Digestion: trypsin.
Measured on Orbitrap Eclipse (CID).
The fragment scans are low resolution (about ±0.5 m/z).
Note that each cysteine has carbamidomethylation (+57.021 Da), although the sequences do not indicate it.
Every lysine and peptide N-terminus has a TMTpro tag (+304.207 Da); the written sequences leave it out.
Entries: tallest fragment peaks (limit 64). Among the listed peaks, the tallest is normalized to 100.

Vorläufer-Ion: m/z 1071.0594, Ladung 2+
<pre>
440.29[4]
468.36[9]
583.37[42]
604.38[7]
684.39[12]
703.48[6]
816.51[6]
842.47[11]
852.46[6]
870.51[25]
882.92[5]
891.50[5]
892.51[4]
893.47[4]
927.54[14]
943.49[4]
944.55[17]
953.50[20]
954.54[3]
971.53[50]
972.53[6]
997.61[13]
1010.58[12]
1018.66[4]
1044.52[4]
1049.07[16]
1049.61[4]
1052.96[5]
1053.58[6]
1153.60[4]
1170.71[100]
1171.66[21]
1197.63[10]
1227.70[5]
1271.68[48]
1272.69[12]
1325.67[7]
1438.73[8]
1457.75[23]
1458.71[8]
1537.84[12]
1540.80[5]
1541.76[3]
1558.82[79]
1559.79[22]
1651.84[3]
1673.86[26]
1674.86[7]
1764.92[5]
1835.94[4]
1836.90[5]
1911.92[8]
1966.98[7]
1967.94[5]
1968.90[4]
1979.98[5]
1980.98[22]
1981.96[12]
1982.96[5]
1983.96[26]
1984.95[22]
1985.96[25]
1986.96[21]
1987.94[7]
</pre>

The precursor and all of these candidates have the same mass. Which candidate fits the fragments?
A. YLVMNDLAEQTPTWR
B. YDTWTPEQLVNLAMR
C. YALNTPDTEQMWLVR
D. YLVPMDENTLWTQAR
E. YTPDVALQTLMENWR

B fits best. Matched ions (b and y): 4 for A, 22 for B, 3 for C, 3 for D and 5 for E.

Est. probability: 99%
Peak annotations: 440.29 -> a1; 468.36 -> b1; 583.37 -> b2; 604.38 -> y5; 684.39 -> b3; 703.48 -> y6; 816.51 -> y7; 842.47 -> a4; 852.46 -> b4-18; 870.51 -> b4; 927.54 -> y8-17; 943.49 -> a5; 944.55 -> y8; 953.50 -> b5-18; 954.54 -> b5-18 iso1; 971.53 -> b5; 972.53 -> b5 iso1; 1153.60 -> y10-17; 1170.71 -> y10; 1171.66 -> y10 iso1; 1197.63 -> b7; 1271.68 -> y11; 1272.69 -> y11 iso1; 1325.67 -> b8; 1438.73 -> b9; 1457.75 -> y12; 1458.71 -> y12 iso1; 1537.84 -> b10; 1540.80 -> y13-18; 1558.82 -> y13; 1559.79 -> y13 iso1; 1651.84 -> b11; 1673.86 -> y14; 1674.86 -> y14 iso1; 1764.92 -> b12; 1835.94 -> b13; 1836.90 -> b13 iso1; 1966.98 -> b14; 1967.94 -> b14 iso1